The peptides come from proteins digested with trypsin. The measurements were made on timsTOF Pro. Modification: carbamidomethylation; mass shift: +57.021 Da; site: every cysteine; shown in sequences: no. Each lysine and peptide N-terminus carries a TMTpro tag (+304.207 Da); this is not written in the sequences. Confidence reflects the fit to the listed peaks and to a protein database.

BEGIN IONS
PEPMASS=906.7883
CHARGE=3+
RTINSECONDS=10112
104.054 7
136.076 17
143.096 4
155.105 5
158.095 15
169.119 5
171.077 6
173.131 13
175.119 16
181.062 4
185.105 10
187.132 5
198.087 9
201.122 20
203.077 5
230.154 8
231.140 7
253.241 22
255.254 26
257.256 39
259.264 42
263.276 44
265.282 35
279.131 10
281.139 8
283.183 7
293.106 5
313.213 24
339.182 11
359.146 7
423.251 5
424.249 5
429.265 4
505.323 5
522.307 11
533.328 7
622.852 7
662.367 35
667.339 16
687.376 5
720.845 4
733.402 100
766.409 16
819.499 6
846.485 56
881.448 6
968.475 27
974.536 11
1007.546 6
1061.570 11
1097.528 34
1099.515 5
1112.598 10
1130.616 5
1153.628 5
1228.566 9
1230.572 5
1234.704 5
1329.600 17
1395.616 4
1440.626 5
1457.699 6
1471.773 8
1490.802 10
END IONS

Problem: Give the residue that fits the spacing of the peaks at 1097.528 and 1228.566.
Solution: The step is 131.038; methionine (M) has residue mass 131.040 and matches it.

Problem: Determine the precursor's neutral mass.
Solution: 2717.343 Da, from (m/z − 1.00728) × 3.

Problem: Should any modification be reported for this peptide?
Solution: None.

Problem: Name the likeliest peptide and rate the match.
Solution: DIEALQSSLQTMESDVYTEVR (99%)

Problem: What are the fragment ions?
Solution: 104.054 -> immonium M; 136.076 -> immonium Y; 158.095 -> y1-NH3; 175.119 -> y1; 201.122 -> internal SL; 505.323 -> a2; 533.328 -> b2; 662.367 -> b3; 667.339 -> y5; 733.402 -> b4; 766.409 -> y6; 846.485 -> b5; 881.448 -> y7; 968.475 -> y8; 974.536 -> b6; 1061.570 -> b7; 1097.528 -> y9; 1130.616 -> b8-H2O; 1228.566 -> y10; 1329.600 -> y11; 1440.626 -> y12-NH3; 1490.802 -> b11

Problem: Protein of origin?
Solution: Cytoskeleton-associated protein 4 isoform X2 (Ckap4, A0A9J7F639), residues 286 to 306 (other genes whose proteins hold it: 1).

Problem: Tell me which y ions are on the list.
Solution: y1, y5, y6, y7, y8, y9, y10 and y11.

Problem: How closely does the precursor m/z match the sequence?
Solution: The theoretical m/z is 906.7870, which gives an error of +1.5 ppm.